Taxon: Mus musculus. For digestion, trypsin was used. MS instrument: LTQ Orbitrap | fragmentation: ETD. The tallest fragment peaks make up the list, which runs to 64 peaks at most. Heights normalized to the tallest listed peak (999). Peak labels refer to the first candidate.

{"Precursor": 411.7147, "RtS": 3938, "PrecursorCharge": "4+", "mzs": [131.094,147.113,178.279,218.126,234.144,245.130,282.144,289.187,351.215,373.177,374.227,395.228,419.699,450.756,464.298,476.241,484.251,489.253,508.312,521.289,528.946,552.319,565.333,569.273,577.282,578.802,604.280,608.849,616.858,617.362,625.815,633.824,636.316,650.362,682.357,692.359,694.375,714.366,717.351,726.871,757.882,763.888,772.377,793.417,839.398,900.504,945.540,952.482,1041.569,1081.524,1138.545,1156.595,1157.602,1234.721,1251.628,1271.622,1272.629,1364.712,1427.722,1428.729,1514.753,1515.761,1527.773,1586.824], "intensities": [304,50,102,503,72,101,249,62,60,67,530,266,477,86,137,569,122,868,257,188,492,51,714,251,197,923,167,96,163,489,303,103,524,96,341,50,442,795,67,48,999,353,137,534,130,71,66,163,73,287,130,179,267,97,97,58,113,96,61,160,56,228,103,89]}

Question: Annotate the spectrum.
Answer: 147.113 y1, 234.144 y2, 717.351 y6, 131.094 z1, 218.126 z2, 374.227 z3, 489.253 z4, 245.130 z4(2+), 604.280 z5, 419.699 z7(2+), 476.241 z8(2+), 569.273 z10(2+), 625.815 z11(2+), 682.357 z12(2+), 763.888 z13(2+), 282.144 c2, 395.228 c3, 508.312 c4, 565.333 c5, 694.375 c6, 1041.569 c9, 521.289 c9(2+), 1156.595 c10, 578.802 c10(2+), 1271.622 c11, 636.316 c11(2+), 1427.722 c12, 714.366 c12(2+), 1514.753 c13, 757.882 c13(2+), 839.398 z7+H, 952.482 z8+H, 1081.524 z9+H, 1138.545 z10+H, 1251.628 z11+H, 1364.712 z12+H, 1527.773 z13+H

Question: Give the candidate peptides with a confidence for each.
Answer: TYIIGELHPDDRSK
Estimated probability: 99%

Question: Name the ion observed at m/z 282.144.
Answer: m/z: 282.144 | Ion: c2 | Description: the first 2 residues (TY), charge 1+

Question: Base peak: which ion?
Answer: The peak at m/z 757.882 belongs to c13(2+), i.e. the first 13 residues (TYIIGELHPDDRS), charge 2+.